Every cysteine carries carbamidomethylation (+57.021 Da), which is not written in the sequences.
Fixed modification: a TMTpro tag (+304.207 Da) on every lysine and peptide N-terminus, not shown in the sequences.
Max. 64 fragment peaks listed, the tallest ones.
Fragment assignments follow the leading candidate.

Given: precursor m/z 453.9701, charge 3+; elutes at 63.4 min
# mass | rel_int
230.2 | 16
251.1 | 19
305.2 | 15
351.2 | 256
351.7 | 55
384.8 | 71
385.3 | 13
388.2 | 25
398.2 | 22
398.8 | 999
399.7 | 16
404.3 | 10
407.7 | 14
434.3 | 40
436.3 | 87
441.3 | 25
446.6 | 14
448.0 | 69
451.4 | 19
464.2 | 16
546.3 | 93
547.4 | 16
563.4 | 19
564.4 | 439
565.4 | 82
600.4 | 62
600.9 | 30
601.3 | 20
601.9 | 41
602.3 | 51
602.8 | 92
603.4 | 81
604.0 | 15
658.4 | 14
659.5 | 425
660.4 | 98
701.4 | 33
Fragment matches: 351.2: y3^2, 398.8: b5^2, 448.0: parent-H2O^3, 546.3: b3, 547.4: b3 M+1, 564.4: y2, 565.4: y2 M+1, 659.5: b4, 660.4: b4 M+1, 701.4: y3
Suggested sequence: VAALHLK
Posterior probability: 0.98
Mods: only the fixed ones
Precursor error: -0.8 ppm
Intensity explained: 74%
Organism: Streptomyces formicae
Precursor neutral mass: 1358.888 Da

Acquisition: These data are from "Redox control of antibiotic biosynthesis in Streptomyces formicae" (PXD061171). This sample is of Streptomyces formicae origin. Sample details: material: whole-cell biomass; medium: SFM agar; time: 5 days growth. The proteins underwent trypsin digestion. Instrument and fragmentation method: Orbitrap Eclipse, CID. Fragment m/z values are accurate only to about 0.5.